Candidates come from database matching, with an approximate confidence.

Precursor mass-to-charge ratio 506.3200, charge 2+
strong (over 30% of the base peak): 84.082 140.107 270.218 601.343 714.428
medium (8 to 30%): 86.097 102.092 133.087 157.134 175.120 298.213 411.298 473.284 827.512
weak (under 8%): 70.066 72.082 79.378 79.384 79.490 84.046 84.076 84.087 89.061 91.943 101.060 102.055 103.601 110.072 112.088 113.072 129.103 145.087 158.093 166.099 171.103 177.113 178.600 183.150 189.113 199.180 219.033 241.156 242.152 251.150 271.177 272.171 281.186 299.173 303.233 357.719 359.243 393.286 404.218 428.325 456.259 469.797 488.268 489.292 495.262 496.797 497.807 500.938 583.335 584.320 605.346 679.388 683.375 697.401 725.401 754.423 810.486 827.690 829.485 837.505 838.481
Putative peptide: K(+56.03)LLQNK(+56.03)R, 90%
Modified residues: propionylation on K1 and propionylation on K6; Chemical formula: C45H82N14O12; Monoisotopic mass: 1010.6237 Da; Precursor mass error: +1.8 ppm; Intensity explained: 64%; Cleavages seen: 6 of 6; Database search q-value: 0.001; Source protein: Endophilin-B1 (SH3GLB1, Q9Y371)
Ion assignments: 175.120 (y1); 359.243 (y2); 473.284 (y3); 601.343 (y4); 714.428 (y5); 357.719 (y5++); 827.512 (y6); 298.213 (b2); 411.298 (b3); 158.093 (y1-NH3); 456.259 (y3-NH3); 583.335 (y4-H2O); 584.320 (y4-NH3); 697.401 (y5-NH3); 810.486 (y6-NH3); 281.186 (b2-NH3); 393.286 (b3-H2O); 157.134 (a1); 270.218 (a2); 497.807 (precursor-NH3++); 242.152 (internal LQ); 271.177 (internal NK(+56.03)-CO); 299.173 (internal NK(+56.03)); 84.046 (immonium Q-NH3); 86.097 (immonium L/I); 112.088 (immonium R-NH3)

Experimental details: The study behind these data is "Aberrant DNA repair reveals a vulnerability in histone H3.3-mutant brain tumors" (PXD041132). Derived from Homo sapiens. Recorded for this sample: strain: U2OS; material: cells (histone gel bands from total extract). Proteins were proteolysed with trypsin. Acquisition details: instrument Q Exactive HF, fragmentation HCD.